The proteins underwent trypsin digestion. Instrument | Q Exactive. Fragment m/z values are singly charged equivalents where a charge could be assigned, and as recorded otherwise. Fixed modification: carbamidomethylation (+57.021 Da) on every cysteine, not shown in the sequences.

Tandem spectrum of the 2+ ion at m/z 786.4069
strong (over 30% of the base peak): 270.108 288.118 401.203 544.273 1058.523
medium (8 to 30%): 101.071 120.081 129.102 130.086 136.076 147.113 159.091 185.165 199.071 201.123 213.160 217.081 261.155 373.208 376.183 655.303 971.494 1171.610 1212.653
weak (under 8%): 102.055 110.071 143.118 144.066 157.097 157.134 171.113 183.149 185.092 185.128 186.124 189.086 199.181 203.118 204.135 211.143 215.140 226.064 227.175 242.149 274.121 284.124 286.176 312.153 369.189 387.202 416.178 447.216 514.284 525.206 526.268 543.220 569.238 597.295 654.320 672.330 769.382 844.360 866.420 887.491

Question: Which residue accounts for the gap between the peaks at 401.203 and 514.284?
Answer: gap=113.081; residue=leucine or isoleucine (L/I); residue mass=113.084

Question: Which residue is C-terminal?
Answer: Lysine (K).

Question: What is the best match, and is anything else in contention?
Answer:
#1 DTALISWLQPADGGK - 0.99

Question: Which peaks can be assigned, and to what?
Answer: immonium Q 101.071 | y1-H2O+ 129.102 | y1-NH3+ 130.086 | y1+ 147.113 | AL-CO internal 157.134 | immonium W 159.091 | AL internal 185.128 | y2-H2O+ 186.124 | a2+ 189.086 | b2-H2O+ 199.071 | LI-CO internal 199.181 | IS internal 201.123 | y2+ 204.135 | b2+ 217.081 | LI internal 227.175 | LQ internal 242.149 | y3+ 261.155 | b3-H2O+ 270.108 | SW internal 274.121 | PAD internal 284.124 | TAL internal 286.176 | b3+ 288.118 | ISW-H2O internal 369.189 | a4+ 373.208 | y4+ 376.183 | ISW internal 387.202 | b4+ 401.203 | y5+ 447.216 | b5+ 514.284 | y6-H2O+ 526.268 | y6+ 544.273 | y7-H2O+ 654.320 | y7-NH3+ 655.303 | y7+ 672.330 | b7-H2O+ 769.382 | y9+ 971.494 | y10+ 1058.523 | y11+ 1171.610

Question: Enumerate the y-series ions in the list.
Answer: y1, y2, y3, y4, y5, y6, y7, y9, y10 and y11.

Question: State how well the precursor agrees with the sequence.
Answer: theoretical_mz=786.4068; error=+0.1 ppm.